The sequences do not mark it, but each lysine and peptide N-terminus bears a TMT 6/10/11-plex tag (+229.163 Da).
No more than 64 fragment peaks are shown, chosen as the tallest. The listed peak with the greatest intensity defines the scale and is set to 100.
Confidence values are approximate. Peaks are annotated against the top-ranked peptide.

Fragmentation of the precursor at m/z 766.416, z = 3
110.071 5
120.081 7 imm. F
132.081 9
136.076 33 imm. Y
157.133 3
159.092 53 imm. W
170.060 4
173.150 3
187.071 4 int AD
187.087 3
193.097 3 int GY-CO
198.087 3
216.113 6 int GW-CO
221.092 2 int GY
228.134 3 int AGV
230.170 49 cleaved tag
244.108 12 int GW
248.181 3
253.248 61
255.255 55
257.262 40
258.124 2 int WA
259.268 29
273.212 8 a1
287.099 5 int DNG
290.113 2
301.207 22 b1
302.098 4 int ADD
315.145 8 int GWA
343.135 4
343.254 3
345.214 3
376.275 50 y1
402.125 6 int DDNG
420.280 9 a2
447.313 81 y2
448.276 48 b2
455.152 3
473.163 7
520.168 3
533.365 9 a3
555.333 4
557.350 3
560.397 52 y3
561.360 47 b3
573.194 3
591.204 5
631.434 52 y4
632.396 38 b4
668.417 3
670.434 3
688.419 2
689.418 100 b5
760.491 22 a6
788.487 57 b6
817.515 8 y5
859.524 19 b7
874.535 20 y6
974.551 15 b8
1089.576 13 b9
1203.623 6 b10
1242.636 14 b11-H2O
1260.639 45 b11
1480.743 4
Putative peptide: AFIAGVADDNGYGWAIAK
Confidence: firm
Alternative assignments: none
Modifications: only the fixed ones
Chemical formula: C101[13C]8H163N23[15N]2O29
Theoretical neutral mass: 2296.2258 Da
Bond coverage: 17 of 17
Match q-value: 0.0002

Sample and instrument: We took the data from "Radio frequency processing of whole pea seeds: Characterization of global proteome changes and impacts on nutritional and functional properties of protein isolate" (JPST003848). The sample derives from Lathyrus oleraceus subsp. oleraceus. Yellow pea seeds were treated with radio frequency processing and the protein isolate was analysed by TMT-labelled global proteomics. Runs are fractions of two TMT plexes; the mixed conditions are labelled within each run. Proteins were digested with trypsin. Acquired on Q Exactive.